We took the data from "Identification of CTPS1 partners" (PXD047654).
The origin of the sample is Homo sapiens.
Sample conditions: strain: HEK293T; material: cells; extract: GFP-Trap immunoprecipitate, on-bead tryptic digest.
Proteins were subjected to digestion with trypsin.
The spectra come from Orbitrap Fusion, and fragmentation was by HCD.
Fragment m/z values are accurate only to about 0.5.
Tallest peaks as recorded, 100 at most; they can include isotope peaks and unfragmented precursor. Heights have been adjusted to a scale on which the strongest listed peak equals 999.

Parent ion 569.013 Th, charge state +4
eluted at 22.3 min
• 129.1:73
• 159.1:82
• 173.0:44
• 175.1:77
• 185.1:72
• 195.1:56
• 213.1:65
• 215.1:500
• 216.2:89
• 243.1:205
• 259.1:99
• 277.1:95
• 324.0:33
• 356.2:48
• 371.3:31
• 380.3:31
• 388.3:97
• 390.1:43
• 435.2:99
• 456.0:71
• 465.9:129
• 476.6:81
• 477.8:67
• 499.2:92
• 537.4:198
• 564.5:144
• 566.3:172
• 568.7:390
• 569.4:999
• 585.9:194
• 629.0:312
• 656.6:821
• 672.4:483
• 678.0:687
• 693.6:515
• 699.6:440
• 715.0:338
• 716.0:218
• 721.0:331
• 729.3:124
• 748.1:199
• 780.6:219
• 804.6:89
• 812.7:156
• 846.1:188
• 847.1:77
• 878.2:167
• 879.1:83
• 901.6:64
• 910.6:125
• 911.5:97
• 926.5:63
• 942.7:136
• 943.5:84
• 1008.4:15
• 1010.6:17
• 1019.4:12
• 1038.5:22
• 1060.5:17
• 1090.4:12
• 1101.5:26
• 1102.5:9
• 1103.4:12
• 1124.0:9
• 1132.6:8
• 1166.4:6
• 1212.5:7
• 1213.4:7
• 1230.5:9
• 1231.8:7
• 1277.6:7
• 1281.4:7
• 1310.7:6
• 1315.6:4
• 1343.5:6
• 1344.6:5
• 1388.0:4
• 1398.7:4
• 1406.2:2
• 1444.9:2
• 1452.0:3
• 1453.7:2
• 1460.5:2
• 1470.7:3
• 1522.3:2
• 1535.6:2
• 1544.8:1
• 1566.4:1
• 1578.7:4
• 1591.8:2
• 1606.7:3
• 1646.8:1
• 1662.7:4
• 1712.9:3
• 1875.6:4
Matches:
* LEM(+15.99)EMEAARHEHQVMLM(+15.99)R | fair
* LEMEM(+15.99)EAARHEHQVMLM(+15.99)R | speculative
* LEM(+15.99)EMEAARHEHQVM(+15.99)LMR | speculative
Protein: Non-POU domain-containing octamer-binding protein (NONO, Q15233)
Species: Homo sapiens
Neutral mass: 2272.023 Da
Peaks accounted for (best match):
y1 175.1
a2 215.1
b2 243.1
b3 390.1
y3 435.2
y7++ 465.9
y12+++ 499.2
y4 566.3
y14+++ 585.9
y15+++ 629.0
b11++ 672.4
y16+++ 678.0
y17+++ 721.0
y12++ 748.1
y13++ 812.7
y14++ 878.2
y15++ 942.7
b9-NH3 1060.5